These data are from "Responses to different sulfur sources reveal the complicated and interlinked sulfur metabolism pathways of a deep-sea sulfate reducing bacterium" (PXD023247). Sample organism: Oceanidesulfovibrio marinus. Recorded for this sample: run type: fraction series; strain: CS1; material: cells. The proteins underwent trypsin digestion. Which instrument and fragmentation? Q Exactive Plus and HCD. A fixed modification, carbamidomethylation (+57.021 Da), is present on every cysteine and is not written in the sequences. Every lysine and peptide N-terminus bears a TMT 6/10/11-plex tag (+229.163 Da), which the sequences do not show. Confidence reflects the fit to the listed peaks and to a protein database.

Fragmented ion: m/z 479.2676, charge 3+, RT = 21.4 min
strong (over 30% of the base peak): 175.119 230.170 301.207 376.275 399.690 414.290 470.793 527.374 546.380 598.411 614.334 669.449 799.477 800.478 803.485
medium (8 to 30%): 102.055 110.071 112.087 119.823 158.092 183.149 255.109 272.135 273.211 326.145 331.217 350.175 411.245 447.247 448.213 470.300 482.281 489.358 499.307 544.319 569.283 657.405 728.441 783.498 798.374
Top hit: TPADM[Oxidation]EGLK
Chance of being right: 99%
Modifications: oxidation on M5
Formula: C56[13C]8H108N12[15N]2O20S
Error: +1.1 ppm
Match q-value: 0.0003
Measured neutral mass: 1434.781 Da
Stretches of unproven order: P2-A3, M5-E6
Peak labels: 102.055 = imm. E; 230.170 = intact tag; 331.217 = b1; 376.275 = y1; 489.358 = y2; 499.307 = b3; 546.380 = y3; 614.334 = b4
Likely co-fragmented peptide: AILAANR (2+), giving 175.119 = y1; 414.290 = b2; 527.374 = b3; 544.319 = y5; 598.411 = b4; 657.405 = y6; 669.449 = b5